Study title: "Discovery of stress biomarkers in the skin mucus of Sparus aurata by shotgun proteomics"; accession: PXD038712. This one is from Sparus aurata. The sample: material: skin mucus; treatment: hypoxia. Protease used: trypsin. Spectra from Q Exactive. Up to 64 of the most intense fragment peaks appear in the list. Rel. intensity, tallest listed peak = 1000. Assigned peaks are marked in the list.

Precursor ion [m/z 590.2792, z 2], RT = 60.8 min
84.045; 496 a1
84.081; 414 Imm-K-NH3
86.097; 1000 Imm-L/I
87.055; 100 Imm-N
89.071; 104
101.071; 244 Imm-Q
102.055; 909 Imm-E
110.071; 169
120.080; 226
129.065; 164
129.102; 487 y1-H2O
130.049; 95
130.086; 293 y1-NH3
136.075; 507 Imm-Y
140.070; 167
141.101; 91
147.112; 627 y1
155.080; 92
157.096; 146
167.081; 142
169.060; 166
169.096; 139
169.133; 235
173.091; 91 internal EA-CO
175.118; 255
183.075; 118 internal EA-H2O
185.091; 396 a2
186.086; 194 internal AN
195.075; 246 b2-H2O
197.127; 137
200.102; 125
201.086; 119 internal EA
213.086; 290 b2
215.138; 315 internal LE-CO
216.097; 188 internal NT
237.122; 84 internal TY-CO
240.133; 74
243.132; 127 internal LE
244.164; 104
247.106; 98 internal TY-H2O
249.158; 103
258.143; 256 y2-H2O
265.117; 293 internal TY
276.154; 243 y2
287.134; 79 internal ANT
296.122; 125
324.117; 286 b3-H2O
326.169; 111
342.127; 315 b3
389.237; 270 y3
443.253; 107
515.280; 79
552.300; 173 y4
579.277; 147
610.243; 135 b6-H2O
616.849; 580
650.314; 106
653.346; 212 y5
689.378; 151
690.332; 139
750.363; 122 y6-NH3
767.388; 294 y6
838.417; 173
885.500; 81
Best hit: (pyro)-QTEANTYLEK (very high, 99%)
Calculated monoisotopic mass: 1178.5455 Da; Error: -1.4 ppm; Cleavages seen: 8 of 9; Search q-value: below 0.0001; Taxon: Sparus aurata; Measured neutral mass: 1178.544 Da; Residues the ladder does not order: Q1-T2